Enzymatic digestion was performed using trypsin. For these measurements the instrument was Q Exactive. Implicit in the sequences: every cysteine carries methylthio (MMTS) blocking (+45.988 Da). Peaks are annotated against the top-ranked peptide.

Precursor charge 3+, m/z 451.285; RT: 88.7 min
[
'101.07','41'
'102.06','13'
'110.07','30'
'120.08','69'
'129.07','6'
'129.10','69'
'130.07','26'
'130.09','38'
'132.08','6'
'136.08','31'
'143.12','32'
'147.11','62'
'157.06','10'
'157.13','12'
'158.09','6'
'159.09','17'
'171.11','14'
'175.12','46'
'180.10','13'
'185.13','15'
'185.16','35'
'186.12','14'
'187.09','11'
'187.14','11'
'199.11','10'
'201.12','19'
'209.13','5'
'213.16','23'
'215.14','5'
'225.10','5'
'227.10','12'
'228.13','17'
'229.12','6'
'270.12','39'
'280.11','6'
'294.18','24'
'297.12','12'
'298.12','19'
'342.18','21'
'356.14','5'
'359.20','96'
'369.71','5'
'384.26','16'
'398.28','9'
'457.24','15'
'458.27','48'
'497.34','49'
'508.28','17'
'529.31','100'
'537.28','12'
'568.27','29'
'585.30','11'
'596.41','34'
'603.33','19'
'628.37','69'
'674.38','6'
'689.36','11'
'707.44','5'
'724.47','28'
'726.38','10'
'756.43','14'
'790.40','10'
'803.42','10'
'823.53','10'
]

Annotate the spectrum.
imm Q: 101.07
y1-NH3+: 158.09
y1+: 175.12
y3++: 180.10
b2+: 186.12
y3-NH3+: 342.18
y3+: 359.20
y7-H2O++: 369.71
b4+: 384.26
y4+: 458.27
b5+: 497.34
y5+: 529.31
b6+: 596.41
y6+: 628.37
b7-NH3+: 707.44
b7+: 724.47
y7+: 756.43
b8+: 823.53

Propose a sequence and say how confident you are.
#1 GKVVLVQVAVPSR 99%

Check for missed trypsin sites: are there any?
Yes, 1; the enzyme did not cut after K2.

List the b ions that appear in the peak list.
b2, b4, b5, b6, b7 and b8.